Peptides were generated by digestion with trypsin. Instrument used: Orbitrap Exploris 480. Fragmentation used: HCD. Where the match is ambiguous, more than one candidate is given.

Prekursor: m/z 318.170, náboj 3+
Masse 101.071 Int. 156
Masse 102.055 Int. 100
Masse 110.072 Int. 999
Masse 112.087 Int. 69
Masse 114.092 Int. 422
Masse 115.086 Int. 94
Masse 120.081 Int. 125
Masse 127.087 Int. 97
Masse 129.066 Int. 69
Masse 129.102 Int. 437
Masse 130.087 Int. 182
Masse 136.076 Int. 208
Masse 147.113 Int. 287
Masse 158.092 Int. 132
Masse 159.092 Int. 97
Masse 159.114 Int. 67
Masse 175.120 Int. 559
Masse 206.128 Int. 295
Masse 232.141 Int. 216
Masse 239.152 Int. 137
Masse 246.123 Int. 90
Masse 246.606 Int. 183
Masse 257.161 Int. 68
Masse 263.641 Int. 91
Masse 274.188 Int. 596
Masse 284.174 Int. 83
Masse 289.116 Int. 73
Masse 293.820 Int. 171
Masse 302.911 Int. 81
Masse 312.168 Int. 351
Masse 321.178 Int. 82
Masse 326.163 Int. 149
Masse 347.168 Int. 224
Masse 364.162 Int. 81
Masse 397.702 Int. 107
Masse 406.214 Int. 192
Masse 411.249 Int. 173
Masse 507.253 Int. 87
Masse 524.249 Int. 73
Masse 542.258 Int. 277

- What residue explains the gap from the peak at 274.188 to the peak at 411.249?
  Spacing 137.061 -> histidine (H), residue mass 137.059.

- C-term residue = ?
  Arginine, R.

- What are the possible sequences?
  (+42.01)-VREDHVR
Confidence: strong

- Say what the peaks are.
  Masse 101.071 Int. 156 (?)
Masse 102.055 Int. 100 (immonium E)
Masse 110.072 Int. 999 (immonium H)
Masse 112.087 Int. 69 (immonium R-NH3)
Masse 114.092 Int. 422 (a1)
Masse 115.086 Int. 94 (?)
Masse 120.081 Int. 125 (?)
Masse 127.087 Int. 97 (?)
Masse 129.066 Int. 69 (?)
Masse 129.102 Int. 437 (?)
Masse 130.087 Int. 182 (?)
Masse 136.076 Int. 208 (?)
Masse 147.113 Int. 287 (?)
Masse 158.092 Int. 132 (y1-NH3)
Masse 159.092 Int. 97 (?)
Masse 159.114 Int. 67 (?)
Masse 175.120 Int. 559 (y1)
Masse 206.128 Int. 295 (y3++)
Masse 232.141 Int. 216 (?)
Masse 239.152 Int. 137 (?)
Masse 246.123 Int. 90 (?)
Masse 246.606 Int. 183 (?)
Masse 257.161 Int. 68 (y2-NH3)
Masse 263.641 Int. 91 (y4++)
Masse 274.188 Int. 596 (y2)
Masse 284.174 Int. 83 (?)
Masse 289.116 Int. 73 (?)
Masse 293.820 Int. 171 (?)
Masse 302.911 Int. 81 (?)
Masse 312.168 Int. 351 (precursor-H2O+++)
Masse 321.178 Int. 82 (?)
Masse 326.163 Int. 149 (?)
Masse 347.168 Int. 224 (?)
Masse 364.162 Int. 81 (?)
Masse 397.702 Int. 107 (y6-NH3++)
Masse 406.214 Int. 192 (y6++)
Masse 411.249 Int. 173 (y3)
Masse 507.253 Int. 87 (?)
Masse 524.249 Int. 73 (b4-H2O)
Masse 542.258 Int. 277 (b4)

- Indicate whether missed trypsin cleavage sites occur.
  Cleavage did not occur after R2; the total is 1.

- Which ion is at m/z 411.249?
  That's y3 at m/z 411.249, in other words the last 3 residues (HVR), charge 1+.

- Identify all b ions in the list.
  b4.

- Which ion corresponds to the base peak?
  That's immonium H at m/z 110.072, in other words the immonium ion of histidine.